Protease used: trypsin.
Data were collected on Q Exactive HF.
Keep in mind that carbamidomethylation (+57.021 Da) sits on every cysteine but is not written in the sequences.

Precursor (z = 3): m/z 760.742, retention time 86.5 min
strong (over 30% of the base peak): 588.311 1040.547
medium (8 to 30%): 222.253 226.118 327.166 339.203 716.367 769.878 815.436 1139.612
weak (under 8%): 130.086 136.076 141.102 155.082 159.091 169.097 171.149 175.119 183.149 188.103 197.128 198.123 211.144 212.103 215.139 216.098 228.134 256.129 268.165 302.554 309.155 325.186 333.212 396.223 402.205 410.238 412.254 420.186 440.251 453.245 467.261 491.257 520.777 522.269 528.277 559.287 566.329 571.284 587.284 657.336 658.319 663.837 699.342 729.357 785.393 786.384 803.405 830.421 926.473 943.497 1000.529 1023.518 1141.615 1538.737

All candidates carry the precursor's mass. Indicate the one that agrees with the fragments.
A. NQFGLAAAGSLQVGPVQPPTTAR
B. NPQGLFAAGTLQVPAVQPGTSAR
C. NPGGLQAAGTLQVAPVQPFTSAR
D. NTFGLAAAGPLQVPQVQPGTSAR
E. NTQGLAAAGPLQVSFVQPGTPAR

D = NTFGLAAAGPLQVPQVQPGTSAR. Matched b and y ions stand at 2 for A, 7 for B, 3 for C, 12 for D and 2 for E.

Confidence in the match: 99%
Matched peaks:
  175.119 y1
  491.257 y5
  588.311 y6
  716.367 y7
  815.436 y8
  943.497 y9
  1040.547 y10
  520.777 y10²⁺
  1139.612 y11
  216.098 b2
  420.186 b4
  803.405 b9
  571.284 y6-NH3
  699.342 y7-NH3
  926.473 y9-NH3
  1023.518 y10-NH3
  587.284 b6-NH3
  657.336 b7-H2O
  658.319 b7-NH3
  729.357 b8-NH3
  785.393 b9-H2O
  786.384 b9-NH3
  188.103 a2
  155.082 int. GP
  183.149 int. PL-CO
  197.128 int. VP
  198.123 int. PQ-CO
  211.144 int. PL
  226.118 int. PQ
  228.134 int. QV
  256.129 int. PGT
  268.165 int. GPL
  325.186 int. QVP
  339.203 int. PLQ
  396.223 int. GPLQ
  453.245 int. QVPQ